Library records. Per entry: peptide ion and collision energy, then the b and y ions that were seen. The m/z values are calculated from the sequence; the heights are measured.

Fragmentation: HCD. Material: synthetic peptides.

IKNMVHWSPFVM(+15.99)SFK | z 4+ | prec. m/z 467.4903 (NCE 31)
• 147.113 → 29 y1,
• 242.186 → 6 b2,
• 294.181 → 25 y2,
• 314.162 → 9 y5^2,
• 362.202 → 2 b6^2,
• 381.213 → 35 y3,
• 436.223 → 1 y7^2,
• 447.238 → 2 b11^3,
• 455.242 → 6 b7^2,
• 498.758 → 100 b8^2,
• 528.249 → 90 y4,
• 547.284 → 35 b9^2,
• 586.338 → 2 b5,
• 620.818 → 40 b10^2,
• 627.317 → 47 y5,
• 670.353 → 8 b11^2,
• 723.397 → 8 b6,
• 774.385 → 6 y6,
• 871.438 → 2 y7,
• 909.476 → 2 b7,
• 996.508 → 9 b8,
• 1240.630 → 2 b10

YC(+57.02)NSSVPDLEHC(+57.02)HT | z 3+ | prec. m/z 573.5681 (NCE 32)
• 120.066 → 3 y1,
• 129.066 → 1 y2^2,
• 257.124 → 5 y2,
• 277.611 → 3 y4^2,
• 324.101 → 29 b2,
• 342.132 → 1 y5^2,
• 398.674 → 7 y6^2,
• 417.155 → 11 y3,
• 438.144 → 4 b3,
• 456.187 → 2 y7^2,
• 504.714 → 71 y8^2,
• 525.176 → 3 b4,
• 554.214 → 18 y4,
• 597.764 → 3 y10^2,
• 612.208 → 2 b5,
• 641.280 → 4 y11^2,
• 683.257 → 10 y5,
• 698.302 → 3 y12^2,
• 778.317 → 5 y13^2,
• 796.341 → 16 y6,
• 911.368 → 11 y7,
• 1008.420 → 100 y8,
• 1107.489 → 5 y9,
• 1194.521 → 4 y10

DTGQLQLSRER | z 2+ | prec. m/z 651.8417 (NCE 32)
• 175.119 → 16 y1,
• 217.082 → 6 b2,
• 274.103 → 1 b3,
• 304.162 → 2 y2,
• 394.722 → 1 y6^2,
• 402.162 → 6 b4,
• 451.264 → 2 y7^2,
• 460.263 → 1 y3,
• 515.246 → 3 b5,
• 543.804 → 6 y9^2,
• 547.295 → 2 y4,
• 564.786 → 1 b10^2,
• 594.328 → 100 y10^2,
• 660.379 → 3 y5,
• 756.389 → 1 b7,
• 788.437 → 2 y6,
• 901.521 → 2 y7,
• 999.522 → 2 b9,
• 1128.564 → 7 b10

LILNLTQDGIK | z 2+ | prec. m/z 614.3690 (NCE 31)
• 147.113 → 12 y1,
• 227.175 → 66 b2,
• 260.197 → 2 y2,
• 317.218 → 12 y3,
• 340.259 → 7 b3,
• 432.245 → 6 y4,
• 454.302 → 7 b4,
• 501.285 → 8 y9^2,
• 557.827 → 2 y10^2,
• 560.304 → 11 y5,
• 567.386 → 3 b5,
• 661.352 → 44 y6,
• 774.436 → 29 y7,
• 888.479 → 57 y8,
• 1001.563 → 100 y9,
• 1114.647 → 4 y10

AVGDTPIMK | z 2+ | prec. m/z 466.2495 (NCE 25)
• 147.113 → 2 y1,
• 171.113 → 28 b2,
• 228.134 → 2 b3,
• 278.153 → 2 y2,
• 295.173 → 1 y5^2,
• 343.161 → 1 b4,
• 381.197 → 1 y7^2,
• 391.237 → 1 y3,
• 430.731 → 5 y8^2,
• 444.209 → 1 b5,
• 488.290 → 5 y4,
• 589.338 → 11 y5,
• 654.346 → 1 b7,
• 704.365 → 4 y6,
• 761.386 → 100 y7,
• 785.386 → 1 b8,
• 860.455 → 2 y8

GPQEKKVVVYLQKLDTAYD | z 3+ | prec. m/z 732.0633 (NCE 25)
• 134.045 → 14 y1,
• 155.081 → 3 b2,
• 283.140 → 2 b3,
• 297.108 → 60 y2,
• 368.145 → 4 y3,
• 384.224 → 3 b7^2,
• 412.183 → 4 b4,
• 433.758 → 11 b8^2,
• 469.193 → 2 y4,
• 477.232 → 1 y8^2,
• 483.293 → 23 b9^2,
• 533.774 → 1 y9^2,
• 540.278 → 1 b5,
• 564.824 → 17 b10^2,
• 584.220 → 1 y5,
• 615.306 → 2 y10^2,
• 621.366 → 21 b11^2,
• 668.373 → 2 b6,
• 685.396 → 10 b12^2,
• 697.304 → 1 y6,
• 714.374 → 1 y12^2,
• 749.443 → 7 b13^2,
• 767.441 → 6 b7,
• 805.985 → 8 b14^2,
• 825.399 → 8 y7,
• 863.499 → 13 b15^2,
• 866.509 → 9 b8,
• 892.004 → 2 y15^2,
• 914.022 → 10 b16^2,
• 949.541 → 100 b17^2,
• 953.457 → 13 y8,
• 956.525 → 2 y16^2,
• 965.578 → 10 b9,
• 1031.073 → 13 b18^2,
• 1066.542 → 9 y9,
• 1128.641 → 5 b10,
• 1229.605 → 8 y10,
• 1241.725 → 3 b11,
• 1328.673 → 3 y11,
• 1369.784 → 2 b12

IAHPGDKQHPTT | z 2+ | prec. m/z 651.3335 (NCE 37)
• 221.113 → 8 y2,
• 318.166 → 48 y3,
• 322.187 → 100 b3,
• 455.225 → 7 y4,
• 490.743 → 17 y9^2,
• 559.273 → 6 y10^2,
• 711.378 → 7 y6,
• 980.480 → 66 y9,
• 984.501 → 23 b9

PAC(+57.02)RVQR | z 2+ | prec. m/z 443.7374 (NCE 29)
• 169.097 → 22 b2,
• 175.119 → 100 y1,
• 243.118 → 50 b4^2,
• 303.178 → 9 y2,
• 329.128 → 11 b3,
• 395.211 → 29 y6^2,
• 402.246 → 13 y3,
• 584.297 → 10 b5,
• 712.356 → 37 b6,
• 718.378 → 25 y5

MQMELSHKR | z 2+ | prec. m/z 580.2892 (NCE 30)
• 175.119 → 17 y1,
• 260.106 → 61 b2,
• 303.214 → 6 y2,
• 391.147 → 7 b3,
• 440.273 → 10 y3,
• 450.740 → 18 y7^2,
• 514.769 → 19 y8^2,
• 520.189 → 5 b4,
• 527.305 → 25 y4,
• 640.389 → 27 y5,
• 769.432 → 35 y6,
• 900.472 → 100 y7,
• 985.459 → 6 b8,
• 1028.531 → 11 y8

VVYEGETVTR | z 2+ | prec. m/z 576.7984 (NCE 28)
• 175.119 → 5 y1,
• 199.144 → 46 b2,
• 276.167 → 3 y2,
• 362.207 → 8 b3,
• 375.235 → 2 y3,
• 476.283 → 7 y4,
• 477.730 → 32 y8^2,
• 491.250 → 6 b4,
• 527.264 → 7 y9^2,
• 548.271 → 4 b5,
• 605.325 → 6 y5,
• 662.347 → 61 y6,
• 791.389 → 35 y7,
• 954.453 → 100 y8,
• 1053.521 → 7 y9

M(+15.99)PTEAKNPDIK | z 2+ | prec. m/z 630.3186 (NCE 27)
• 147.113 → 24 y1,
• 245.095 → 21 b2,
• 260.197 → 100 y2,
• 346.143 → 6 b3,
• 375.224 → 2 y3,
• 393.229 → 3 y7^2,
• 457.751 → 1 y8^2,
• 472.277 → 20 y4,
• 475.186 → 9 b4,
• 500.724 → 15 b9^2,
• 508.275 → 28 y9^2,
• 546.223 → 9 b5,
• 556.801 → 19 y10^2,
• 557.266 → 23 b10^2,
• 586.320 → 15 y5,
• 674.318 → 9 b6,
• 714.414 → 12 y6,
• 785.452 → 22 y7,
• 788.361 → 10 b7,
• 914.494 → 17 y8,
• 1000.440 → 55 b9,
• 1015.542 → 19 y9,
• 1112.595 → 12 y10

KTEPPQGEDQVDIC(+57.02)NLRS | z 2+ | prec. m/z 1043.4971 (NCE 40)
• 230.150 → 6 b2,
• 262.151 → 12 y2,
• 359.193 → 7 b3,
• 375.235 → 11 y3,
• 456.245 → 3 b4,
• 489.278 → 10 y4,
• 649.309 → 36 y5,
• 762.393 → 100 y6,
• 815.878 → 15 y14^2,
• 864.404 → 39 y15^2,
• 877.420 → 48 y7,
• 976.488 → 22 y8,
• 982.448 → 3 b9,
• 1104.547 → 39 y9,
• 1219.574 → 17 y10,
• 1348.616 → 5 y11,
• 1405.638 → 19 y12,
• 1630.749 → 3 y14